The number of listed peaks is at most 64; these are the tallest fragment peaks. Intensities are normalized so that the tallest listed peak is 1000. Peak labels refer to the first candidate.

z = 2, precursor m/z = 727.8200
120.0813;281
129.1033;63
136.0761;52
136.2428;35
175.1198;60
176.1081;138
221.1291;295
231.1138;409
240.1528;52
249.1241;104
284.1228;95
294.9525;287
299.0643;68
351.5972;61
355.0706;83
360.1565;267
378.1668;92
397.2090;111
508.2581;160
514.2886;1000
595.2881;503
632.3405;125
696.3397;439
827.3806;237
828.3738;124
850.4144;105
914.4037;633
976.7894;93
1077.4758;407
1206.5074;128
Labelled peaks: 120.08 = imm(F) | 136.08 = imm(Y) | 175.12 = y1 | 221.13 = a2 | 231.11 = b2-H2O | 249.12 = b2 | 360.16 = b3-H2O | 378.17 = b3 | 508.26 = y4 | 595.29 = y5 | 632.34 = y6-CH4SO | 696.34 = y6 | 827.38 = y7 | 850.41 = y8-CH4SO | 914.40 = y8 | 1077.48 = y9 | 1206.51 = y10
Candidate peptides:
- FTEYSMTSSVM(+15.99)R (99%)
Modified residues: oxidation on M11 | Molecular formula: C61H95N15O22S2 | Precursor error: +2.5 ppm | Share of listed intensity explained: 66% | From protein: Protein LTV1 homolog (LTV1, Q96GA3) | Organism: Homo sapiens | Neutral mass: 1453.625 Da | Order not shown by the fragments: F1-T2, S9-M11

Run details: Species sampled: Homo sapiens. Digestion enzyme: trypsin. Method used for fragmentation: HCD.